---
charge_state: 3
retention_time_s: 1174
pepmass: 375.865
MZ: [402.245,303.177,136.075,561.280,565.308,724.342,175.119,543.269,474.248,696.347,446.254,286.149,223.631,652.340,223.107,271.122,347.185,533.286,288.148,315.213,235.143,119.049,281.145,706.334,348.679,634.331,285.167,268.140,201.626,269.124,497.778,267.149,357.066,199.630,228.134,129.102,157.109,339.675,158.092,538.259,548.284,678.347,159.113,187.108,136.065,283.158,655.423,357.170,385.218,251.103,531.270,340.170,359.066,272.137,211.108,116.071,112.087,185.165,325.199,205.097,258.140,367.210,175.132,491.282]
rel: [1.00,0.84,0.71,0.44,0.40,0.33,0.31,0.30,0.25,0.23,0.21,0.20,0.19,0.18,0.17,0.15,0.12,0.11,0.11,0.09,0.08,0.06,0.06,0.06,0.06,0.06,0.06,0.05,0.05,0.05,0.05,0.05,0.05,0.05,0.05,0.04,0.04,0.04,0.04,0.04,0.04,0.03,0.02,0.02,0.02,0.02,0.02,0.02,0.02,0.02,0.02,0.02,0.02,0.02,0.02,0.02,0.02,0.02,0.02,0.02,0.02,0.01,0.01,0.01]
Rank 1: MRSVSYVQR (99%)
Calculated monoisotopic mass: 1124.5761 Da
Explained intensity: 86%
Protein: KICSTOR complex protein ITFG2 (ITFG2, Q969R8)
Position in protein: 1-9
Species: Homo sapiens
Measured neutral mass: 1124.573 Da
Ion assignments:
| m/z | ion |
|---|---|
| 402.245 | y3 |
| 303.177 | y2 |
| 136.075 | imm Y |
| 561.280 | b5 |
| 565.308 | y4 |
| 724.342 | b6 |
| 175.119 | y1 |
| 543.269 | b5-H2O |
| 474.248 | b4 |
| 696.347 | a6 |
| 446.254 | a4 |
| 286.149 | y2-NH3 |
| 652.340 | y5 |
| 223.107 | int SY-CO |
| 271.122 | b2-NH3 |
| 347.185 | a3 |
| 533.286 | a5 |
| 288.148 | b2 |
| 281.145 | b5++ |
| 706.334 | b6-H2O |
| 634.331 | y5-H2O |
| 285.167 | y2-H2O |
| 201.626 | y3++ |
| 497.778 | y8++ |
| 228.134 | int VQ |
| 157.109 | y1-H2O |
| 158.092 | y1-NH3 |
| 548.284 | y4-NH3 |
| 159.113 | int SV-CO |
| 187.108 | int SV |
| 136.065 | b2-NH3++ |
| 283.158 | y4++ |
| 357.170 | b3-H2O |
| 385.218 | y3-NH3 |
| 251.103 | int SY |
| 272.137 | b5-H2O++ |
| 112.087 | imm R-NH3 |

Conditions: The sample analysed here came from Homo sapiens. Digestion enzyme: trypsin. The method of fragmentation was HCD.